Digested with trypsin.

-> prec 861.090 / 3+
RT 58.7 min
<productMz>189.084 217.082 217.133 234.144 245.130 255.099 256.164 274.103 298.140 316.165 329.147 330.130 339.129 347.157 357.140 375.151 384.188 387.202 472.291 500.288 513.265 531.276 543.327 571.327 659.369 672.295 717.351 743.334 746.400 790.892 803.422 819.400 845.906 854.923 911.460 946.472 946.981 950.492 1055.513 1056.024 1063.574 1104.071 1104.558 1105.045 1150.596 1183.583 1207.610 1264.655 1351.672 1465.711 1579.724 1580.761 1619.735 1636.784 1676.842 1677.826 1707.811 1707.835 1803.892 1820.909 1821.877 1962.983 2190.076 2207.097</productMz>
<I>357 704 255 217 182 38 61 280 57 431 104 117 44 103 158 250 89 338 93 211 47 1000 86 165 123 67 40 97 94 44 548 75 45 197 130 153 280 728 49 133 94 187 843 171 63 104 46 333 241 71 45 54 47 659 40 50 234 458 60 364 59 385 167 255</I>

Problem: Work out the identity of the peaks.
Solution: 234.144 -> y2 +SK | 531.276 -> y5 +PAE | 659.369 -> y6 +K | 746.400 -> y7 +S | 803.422 -> y8 +G | 950.492 -> y9 +F | 1063.574 -> y10 +I | 1150.596 -> y11 +S | 1207.610 -> y12 +G | 1264.655 -> y13 +G | 1351.672 -> y14 +S | 1465.711 -> y15 +N | 1636.784 -> y17 +GN | 1707.835 -> y18 +A | 1820.909 -> y19 +L | 946.472 -> y20 2+ +A | 1962.983 -> y21 +A | 1055.513 -> y22 2+ +F | 2207.097 -> y23 +P | 217.082 -> b2 +SE | 274.103 -> b3 +G | 375.151 -> b4 +T | 513.265 -> y5-H2O | 845.906 -> y18-NH3 2+ | 1803.892 -> y19-NH3 | 2190.076 -> y23-NH3 | 357.140 -> b4-H2O | 672.295 -> b7-H2O | 743.334 -> b8-H2O | 189.084 -> a2 | 347.157 -> a4 | 217.133 -> int. PF-CO | 245.130 -> int. PF | 256.164 -> int. AAL | 298.140 -> int. PAE | 316.165 -> int. PFA | 387.202 -> int. PFAA | 500.288 -> int. PFAAL | 946.981 -> y20 2+ 13C

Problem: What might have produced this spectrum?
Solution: SEGTPFAALAGNNSGGSIFGSKPAESK 0.99

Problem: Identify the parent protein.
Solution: Nucleoporin Nup159/Nup146 N-terminal domain-containing protein (SMACR_04904, A0A8S8ZPS7), residues 595 to 621.

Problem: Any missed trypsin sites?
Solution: Missed cleavages: none.

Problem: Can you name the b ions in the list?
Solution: b2, b3 and b4.